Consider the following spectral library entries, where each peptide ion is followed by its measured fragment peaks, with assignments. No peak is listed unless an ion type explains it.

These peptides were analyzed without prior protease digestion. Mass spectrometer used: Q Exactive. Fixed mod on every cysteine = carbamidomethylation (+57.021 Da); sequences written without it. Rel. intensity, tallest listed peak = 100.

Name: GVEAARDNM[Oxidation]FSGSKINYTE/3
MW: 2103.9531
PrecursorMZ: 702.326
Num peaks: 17
148.061 92 y1+
157.097 89 b2+
231.098 25 y2-H2O+
249.109 100 y2+
286.140 37 b3+
480.714 24 b9++
699.345 25 b7+
813.385 59 b8+
847.404 26 b16++
874.898 28 y15++
910.417 33 y16++
911.445 48 y8+
960.423 40 b9+
974.937 29 y17++
998.482 63 y9+
1145.554 14 y10+
1338.581 28 b13+
P(correct): 99%